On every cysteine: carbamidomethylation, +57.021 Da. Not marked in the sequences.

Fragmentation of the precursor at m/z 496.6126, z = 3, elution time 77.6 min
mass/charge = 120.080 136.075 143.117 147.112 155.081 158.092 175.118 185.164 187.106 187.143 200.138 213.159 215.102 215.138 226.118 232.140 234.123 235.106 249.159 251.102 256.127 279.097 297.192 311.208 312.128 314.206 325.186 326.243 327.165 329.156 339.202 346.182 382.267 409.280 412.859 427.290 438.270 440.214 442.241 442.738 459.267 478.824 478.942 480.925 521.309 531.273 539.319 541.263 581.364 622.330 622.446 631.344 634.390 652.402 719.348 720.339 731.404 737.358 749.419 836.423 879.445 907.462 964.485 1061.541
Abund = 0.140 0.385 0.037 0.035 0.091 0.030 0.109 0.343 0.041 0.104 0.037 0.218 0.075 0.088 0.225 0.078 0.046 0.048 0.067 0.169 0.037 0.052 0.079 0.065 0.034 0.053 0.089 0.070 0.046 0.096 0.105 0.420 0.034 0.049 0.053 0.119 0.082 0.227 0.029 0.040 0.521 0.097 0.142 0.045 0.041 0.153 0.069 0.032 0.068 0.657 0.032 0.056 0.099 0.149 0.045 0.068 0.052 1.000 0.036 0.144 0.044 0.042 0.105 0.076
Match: IVLTPGAVDYLNGR
Assignment confidence: very high
PTMs: none; Chemical formula: C67H110N18O20; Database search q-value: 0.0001; Species: Pisum sativum; Precursor neutral mass: 1486.816 Da
Annotated peaks: 175.118: y1; 232.140: y2; 346.182: y3; 459.267: y4; 622.330: y5; 737.358: y6; 836.423: y7; 907.462: y8; 964.485: y9; 1061.541: y10; 531.273: y10++; 213.159: b2; 326.243: b3; 427.290: b4; 581.364: b6; 652.402: b7; 158.092: y1-NH3; 329.156: y3-NH3; 442.241: y4-NH3; 719.348: y6-H2O; 409.280: b4-H2O; 634.390: b7-H2O; 185.164: a2; 155.081: PG internal; 187.106: VD-CO internal; 187.143: LT-CO internal; 215.102: VD internal; 215.138: LT internal; 226.118: PGA internal; 251.102: DY-CO internal; 256.127: TPG internal; 279.097: DY internal; 314.206: VLT internal; 325.186: PGAV internal; 327.165: TPGA internal; 440.214: PGAVD internal; 136.075: immonium Y

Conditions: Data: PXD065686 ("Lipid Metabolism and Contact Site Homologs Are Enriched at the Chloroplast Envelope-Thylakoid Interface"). Sample from Lathyrus oleraceus. Digestion: trypsin. Data acquired on Orbitrap Eclipse.